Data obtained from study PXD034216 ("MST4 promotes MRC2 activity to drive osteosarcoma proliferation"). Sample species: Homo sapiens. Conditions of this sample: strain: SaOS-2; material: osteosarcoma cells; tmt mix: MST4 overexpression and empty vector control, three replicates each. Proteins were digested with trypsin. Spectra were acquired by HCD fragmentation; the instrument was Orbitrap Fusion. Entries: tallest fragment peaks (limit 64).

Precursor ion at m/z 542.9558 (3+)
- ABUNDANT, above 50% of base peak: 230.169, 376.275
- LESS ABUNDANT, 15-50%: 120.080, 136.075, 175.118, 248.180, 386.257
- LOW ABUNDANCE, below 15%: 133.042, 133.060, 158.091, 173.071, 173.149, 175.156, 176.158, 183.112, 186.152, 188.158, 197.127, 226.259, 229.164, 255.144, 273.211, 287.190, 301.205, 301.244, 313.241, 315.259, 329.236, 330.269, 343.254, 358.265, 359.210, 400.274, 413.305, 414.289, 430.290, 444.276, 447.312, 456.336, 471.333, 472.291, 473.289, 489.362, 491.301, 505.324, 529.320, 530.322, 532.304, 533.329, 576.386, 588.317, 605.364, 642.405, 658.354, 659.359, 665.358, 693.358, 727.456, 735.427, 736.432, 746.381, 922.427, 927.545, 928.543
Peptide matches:
- (+229.16)-GVFC(+57.02)NDESIK(+229.16) (confidence 0.99)
Modifications: a TMT 6/10/11-plex tag on the N-terminus, carbamidomethylation on C4 and a TMT 6/10/11-plex tag on K10; Molecular formula: C65[13C]8H117N15[15N]2O22S; Monoisotopic mass: 1625.8489 Da; Precursor mass error: -2.0 ppm; Share of listed intensity explained: 45%; Backbone bonds with an ion: 8 of 9; Source protein: Phospholipid phosphatase 1 (PLPP1, O14494); Species: Homo sapiens; Observed mass: 1625.846 Da; Order not shown by the fragments: N5-D6
Matched peaks:
y1: 376.28
y2: 489.36
y3: 576.39
b1: 287.19
b2: 386.26
b3: 533.33
b4: 693.36
b6: 922.43
a2: 358.27
a3: 505.32
a4: 665.36
imm F: 120.08
imm C(cam): 133.04
tag ion: 230.17